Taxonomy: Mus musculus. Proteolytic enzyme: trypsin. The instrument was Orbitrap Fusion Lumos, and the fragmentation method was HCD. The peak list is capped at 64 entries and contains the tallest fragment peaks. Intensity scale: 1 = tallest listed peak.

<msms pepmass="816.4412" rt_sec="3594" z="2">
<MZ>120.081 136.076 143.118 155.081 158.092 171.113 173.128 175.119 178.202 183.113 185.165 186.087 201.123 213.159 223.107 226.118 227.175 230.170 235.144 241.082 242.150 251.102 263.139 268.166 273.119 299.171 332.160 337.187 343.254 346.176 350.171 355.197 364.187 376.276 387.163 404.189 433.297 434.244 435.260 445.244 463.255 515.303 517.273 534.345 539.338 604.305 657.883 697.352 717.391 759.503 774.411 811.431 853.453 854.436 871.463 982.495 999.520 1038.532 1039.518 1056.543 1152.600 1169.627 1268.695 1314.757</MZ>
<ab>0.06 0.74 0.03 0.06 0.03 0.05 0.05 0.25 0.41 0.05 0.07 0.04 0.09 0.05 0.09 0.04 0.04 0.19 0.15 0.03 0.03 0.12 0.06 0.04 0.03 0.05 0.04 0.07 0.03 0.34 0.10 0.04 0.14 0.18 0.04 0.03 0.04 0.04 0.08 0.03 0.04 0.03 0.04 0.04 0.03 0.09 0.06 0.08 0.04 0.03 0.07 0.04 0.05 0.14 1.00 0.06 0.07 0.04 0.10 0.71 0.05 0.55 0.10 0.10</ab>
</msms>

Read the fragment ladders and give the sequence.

The precursor m/z of 816.4412 at charge 2+ translates to a neutral mass of 1630.868 Da.

y series, read from the C-terminus, beginning at water plus a proton (19.018):
y1 175.119: +156.101 = R
y3 404.189: +229.070 = perhaps D + N (order unknown)
y4 517.273: +113.084 = L/I
y5 604.305: +87.032 = S
y6 717.391: +113.086 = L/I
y7 774.411: +57.020 = G
y8 871.463: +97.052 = P
y9 999.520: +128.057 = Q
y10 1056.543: +57.023 = G
y11 1169.627: +113.084 = L/I
y12 1268.695: +99.068 = V
Mass difference, last y ion to MH+: 363.18 = a gap that this step does not resolve

b ions read from the N-terminal end; the starting point is a proton (1.007):
b2 201.123: +200.116 = perhaps L/I + S, or T + V (order unknown)
b3 364.187: +163.064 = Y
b4 463.255: +99.068 = V

Sequence with mass gaps: [gap 200.116]YVLGQPGLSL[gap 229.070]R. Any L could be I.

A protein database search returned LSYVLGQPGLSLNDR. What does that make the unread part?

LS accounts for the 200.116 gap (calc. 200.116).
ND accounts for the 229.070 gap (calc. 229.070).
Total: 1630.868 Da calculated, 1630.868 Da from the precursor.

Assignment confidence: confident
Peak assignments: Y immonium at 136.076 | internal LG-CO at 143.118 | internal PG at 155.081 | y1-NH3 at 158.092 | internal LG at 171.113 | a2 at 173.128 | y1 at 175.119 | b2-H2O at 183.113 | internal VL-CO at 185.165 | internal GQ at 186.087 | b2 at 201.123 | internal VL at 213.159 | internal SY-CO at 223.107 | internal QP at 226.118 | internal YV-CO at 235.144 | internal SY at 251.102 | internal YV at 263.139 | internal PGL at 268.166 | y2-NH3 at 273.119 | internal LGQ at 299.171 | internal SYV-H2O at 332.160 | b3-H2O at 346.176 | internal SYV at 350.171 | internal PGLS at 355.197 | b3 at 364.187 | y3-NH3 at 387.163 | y3 at 404.189 | a4 at 435.260 | b4-H2O at 445.244 | b4 at 463.255 | y4 at 517.273 | y5 at 604.305 | y6 at 717.391 | y7 at 774.411 | y8-H2O at 853.453 | y8-NH3 at 854.436 | y8 at 871.463 | y9-NH3 at 982.495 | y9 at 999.520 | y10-H2O at 1038.532 | y10-NH3 at 1039.518 | y10 at 1056.543 | y11-NH3 at 1152.600 | y11 at 1169.627 | y12 at 1268.695